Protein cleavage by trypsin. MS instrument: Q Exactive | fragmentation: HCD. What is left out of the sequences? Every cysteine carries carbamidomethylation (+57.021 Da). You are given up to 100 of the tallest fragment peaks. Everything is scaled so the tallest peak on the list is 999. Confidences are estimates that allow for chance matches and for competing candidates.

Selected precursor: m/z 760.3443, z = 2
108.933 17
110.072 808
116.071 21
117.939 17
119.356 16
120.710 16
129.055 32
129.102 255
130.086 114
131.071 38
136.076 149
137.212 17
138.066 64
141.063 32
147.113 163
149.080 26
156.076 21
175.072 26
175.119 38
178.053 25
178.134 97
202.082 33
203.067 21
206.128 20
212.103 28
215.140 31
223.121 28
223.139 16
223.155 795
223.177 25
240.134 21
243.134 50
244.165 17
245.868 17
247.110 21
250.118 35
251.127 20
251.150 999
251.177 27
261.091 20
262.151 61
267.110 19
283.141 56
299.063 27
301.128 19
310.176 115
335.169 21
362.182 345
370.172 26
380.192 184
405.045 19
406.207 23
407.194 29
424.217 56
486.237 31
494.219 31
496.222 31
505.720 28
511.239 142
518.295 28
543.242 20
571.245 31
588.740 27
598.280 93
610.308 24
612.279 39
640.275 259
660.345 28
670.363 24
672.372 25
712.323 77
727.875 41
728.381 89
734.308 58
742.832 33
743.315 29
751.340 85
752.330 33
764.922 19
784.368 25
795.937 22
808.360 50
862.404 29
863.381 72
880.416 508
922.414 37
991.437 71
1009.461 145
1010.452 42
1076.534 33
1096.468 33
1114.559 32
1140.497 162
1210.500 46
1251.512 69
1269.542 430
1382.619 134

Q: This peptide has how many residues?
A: A total of 13 residues.

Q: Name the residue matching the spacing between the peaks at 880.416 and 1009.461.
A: The two peaks differ by 129.045; this matches glutamate (E), residue mass 129.043.

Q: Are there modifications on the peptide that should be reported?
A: No, there is none to report.

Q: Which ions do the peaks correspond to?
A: {"y1 +K": 147.11, "y2 +Y": 310.18, "y3 +N": 424.22, "y5 +SS": 598.28, "y6 +N": 712.32, "y8 +PA": 880.42, "y9 +E": 1009.46, "y10 +M": 1140.50, "y11 +E": 1269.54, "y12 +L": 1382.62, "b2 +HL": 251.15, "b3 +E": 380.19, "b4 +M": 511.24, "b5 +E": 640.28, "b7 +PA": 808.36, "b8 +N": 922.41, "b10 +SS": 1096.47, "b11 +N": 1210.50, "y1-H2O": 129.10, "y1-NH3": 130.09, "y3-H2O": 406.21, "y3-NH3": 407.19, "y4-NH3": 494.22, "y8-H2O": 862.40, "y8-NH3": 863.38, "y11-H2O": 1251.51, "b3-H2O": 362.18, "b9-H2O": 991.44, "b9-H2O++": 496.22, "a2": 223.16, "a5": 612.28, "precursor-H2O++": 751.34, "internal-SS": 175.07, "internal-NS": 202.08, "internal-LE-CO": 215.14, "internal-LE": 243.13, "internal-EM": 261.09, "internal-PAN": 283.14, "internal-PANS": 370.17, "internal-PANSSN": 571.25, "immonium H": 110.07, "immonium Y": 136.08}

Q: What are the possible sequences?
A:
1. HLEMEPANSSNYK | 99%

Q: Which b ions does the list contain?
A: b2, b3, b4, b5, b7, b8, b10 and b11.

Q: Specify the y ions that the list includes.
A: y1, y2, y3, y5, y6, y8, y9, y10, y11 and y12.

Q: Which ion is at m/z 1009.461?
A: At m/z 1009.461: y9, corresponding to the last 9 residues (EPANSSNYK), charge 1+.